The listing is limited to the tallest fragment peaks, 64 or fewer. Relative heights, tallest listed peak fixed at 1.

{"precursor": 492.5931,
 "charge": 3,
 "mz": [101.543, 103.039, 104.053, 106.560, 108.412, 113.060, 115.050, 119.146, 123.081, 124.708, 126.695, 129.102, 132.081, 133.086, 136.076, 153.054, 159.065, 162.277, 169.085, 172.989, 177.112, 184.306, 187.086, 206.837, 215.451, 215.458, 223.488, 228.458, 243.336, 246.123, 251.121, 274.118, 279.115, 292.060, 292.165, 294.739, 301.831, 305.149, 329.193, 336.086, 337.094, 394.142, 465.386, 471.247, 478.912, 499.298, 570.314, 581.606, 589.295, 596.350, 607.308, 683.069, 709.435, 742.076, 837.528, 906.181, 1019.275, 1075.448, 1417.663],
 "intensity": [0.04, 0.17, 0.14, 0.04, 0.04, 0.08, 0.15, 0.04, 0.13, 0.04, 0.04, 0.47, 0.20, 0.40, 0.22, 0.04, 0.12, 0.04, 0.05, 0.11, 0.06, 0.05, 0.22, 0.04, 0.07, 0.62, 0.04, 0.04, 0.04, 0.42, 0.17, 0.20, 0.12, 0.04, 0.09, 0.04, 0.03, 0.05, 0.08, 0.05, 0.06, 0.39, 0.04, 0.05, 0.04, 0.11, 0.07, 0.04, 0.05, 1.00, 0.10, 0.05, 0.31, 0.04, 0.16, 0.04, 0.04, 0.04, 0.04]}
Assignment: SWDSYKLPGLGPR, 99%
Molecular formula: C68H102N18O19
Theoretical neutral mass: 1474.7569 Da
Precursor mass error: +0.4 ppm
Protein match: Virginiamycin B lyase (sll0173, Q55557)
Species: Synechocystis sp.
Order not fixed by the main ion series: S1-W2, D3-Y5, G9-L10, G11-R13
Fragment ions: {"y6": 596.350, "a2": 246.123, "y7": 709.435, "immonium Y": 136.076, "b2": 274.118, "y8": 837.528, "y5": 499.298, "y3": 329.193}

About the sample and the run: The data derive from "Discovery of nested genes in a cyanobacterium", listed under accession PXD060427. The sample was obtained from Synechocystis sp. PCC 6803. Recorded for this sample: strain: PCC 6803 wild type; material: cells; genotype: wild type carrying rhamnose-inducible FLAG-tagged protein plasmid; medium: CD medium, high-density cultivation; time: 24 h after rhamnose induction; extract: anti-FLAG co-immunoprecipitation eluate. Digestion was done with trypsin. Acquired on Q Exactive HF. Multiply charged fragments may be listed at their singly charged m/z, since the data were charge-deconvoluted.